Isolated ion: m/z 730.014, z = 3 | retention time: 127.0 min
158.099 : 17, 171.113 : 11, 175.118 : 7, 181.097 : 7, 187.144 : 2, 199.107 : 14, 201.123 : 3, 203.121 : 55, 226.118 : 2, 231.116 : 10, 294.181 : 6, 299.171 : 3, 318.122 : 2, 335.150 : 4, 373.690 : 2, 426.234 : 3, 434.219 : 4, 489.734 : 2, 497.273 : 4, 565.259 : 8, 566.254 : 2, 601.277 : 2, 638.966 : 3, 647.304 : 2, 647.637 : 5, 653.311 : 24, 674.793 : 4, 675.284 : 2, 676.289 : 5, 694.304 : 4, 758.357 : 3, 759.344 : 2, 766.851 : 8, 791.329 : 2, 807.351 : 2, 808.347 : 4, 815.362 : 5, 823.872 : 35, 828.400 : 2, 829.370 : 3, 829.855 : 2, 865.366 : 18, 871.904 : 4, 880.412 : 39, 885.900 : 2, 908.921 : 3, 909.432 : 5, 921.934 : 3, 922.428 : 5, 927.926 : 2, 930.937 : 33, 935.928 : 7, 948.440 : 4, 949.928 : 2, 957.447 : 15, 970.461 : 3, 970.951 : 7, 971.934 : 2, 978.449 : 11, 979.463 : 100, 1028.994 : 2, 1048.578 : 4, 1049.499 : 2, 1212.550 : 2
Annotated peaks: no ion series assigned
Peptide call: unassigned

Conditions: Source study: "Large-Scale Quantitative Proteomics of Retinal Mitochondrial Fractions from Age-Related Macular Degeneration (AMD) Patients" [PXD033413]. Species sampled: Homo sapiens. Sample details: material: retinal pigment epithelium, organelle-enriched fraction; clinical group: early AMD (Minnesota Grading System stage 2). The protease used was trypsin. MS used: Orbitrap Fusion Lumos.